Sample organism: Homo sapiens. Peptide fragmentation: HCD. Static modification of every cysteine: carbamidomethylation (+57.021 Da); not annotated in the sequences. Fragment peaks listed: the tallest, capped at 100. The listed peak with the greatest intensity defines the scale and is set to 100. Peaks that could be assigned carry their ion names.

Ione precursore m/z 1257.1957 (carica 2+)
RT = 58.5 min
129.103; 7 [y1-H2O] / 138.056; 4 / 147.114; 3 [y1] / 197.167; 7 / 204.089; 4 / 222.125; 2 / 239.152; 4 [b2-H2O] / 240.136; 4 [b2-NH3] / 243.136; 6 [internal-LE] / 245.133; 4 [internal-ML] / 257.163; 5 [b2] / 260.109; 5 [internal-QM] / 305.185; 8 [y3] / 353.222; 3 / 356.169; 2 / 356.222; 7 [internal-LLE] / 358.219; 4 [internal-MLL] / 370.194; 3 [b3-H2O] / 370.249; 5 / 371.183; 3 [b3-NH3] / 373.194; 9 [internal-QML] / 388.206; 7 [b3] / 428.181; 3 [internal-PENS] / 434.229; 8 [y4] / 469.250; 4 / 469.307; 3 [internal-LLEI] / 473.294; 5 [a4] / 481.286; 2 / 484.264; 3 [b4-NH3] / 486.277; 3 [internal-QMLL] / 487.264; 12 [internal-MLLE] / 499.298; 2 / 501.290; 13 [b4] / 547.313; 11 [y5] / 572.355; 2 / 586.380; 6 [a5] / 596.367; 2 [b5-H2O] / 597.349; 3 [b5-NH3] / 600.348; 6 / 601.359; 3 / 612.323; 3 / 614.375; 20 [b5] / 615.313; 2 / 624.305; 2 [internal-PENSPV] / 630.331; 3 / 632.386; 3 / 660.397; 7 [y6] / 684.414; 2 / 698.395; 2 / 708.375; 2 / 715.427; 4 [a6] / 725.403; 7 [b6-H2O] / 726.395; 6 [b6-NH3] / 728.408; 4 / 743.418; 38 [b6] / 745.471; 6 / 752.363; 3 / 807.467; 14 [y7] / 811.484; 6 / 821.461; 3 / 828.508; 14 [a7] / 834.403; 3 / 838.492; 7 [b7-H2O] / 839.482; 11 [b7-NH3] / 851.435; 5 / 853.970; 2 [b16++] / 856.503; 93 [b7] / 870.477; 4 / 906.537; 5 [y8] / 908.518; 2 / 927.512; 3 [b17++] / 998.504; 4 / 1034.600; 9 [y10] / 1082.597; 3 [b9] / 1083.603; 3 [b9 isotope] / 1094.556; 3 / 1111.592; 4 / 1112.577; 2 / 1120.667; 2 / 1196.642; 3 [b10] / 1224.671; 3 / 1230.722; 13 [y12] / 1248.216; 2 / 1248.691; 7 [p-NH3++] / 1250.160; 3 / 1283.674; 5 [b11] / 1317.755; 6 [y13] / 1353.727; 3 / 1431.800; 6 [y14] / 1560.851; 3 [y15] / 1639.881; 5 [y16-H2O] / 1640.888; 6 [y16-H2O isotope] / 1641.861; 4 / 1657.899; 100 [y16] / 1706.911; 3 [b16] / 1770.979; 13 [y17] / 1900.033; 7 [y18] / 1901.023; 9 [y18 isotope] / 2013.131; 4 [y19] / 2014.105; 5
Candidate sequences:
* KQMLLEIPENSPVGAVFLLESAK [99%]
Modifications: none | Explained intensity: 81% | Observed mass: 2512.377 Da | Stretches of unproven order: K1-Q2, P12-V13, G14-A15, S21-A22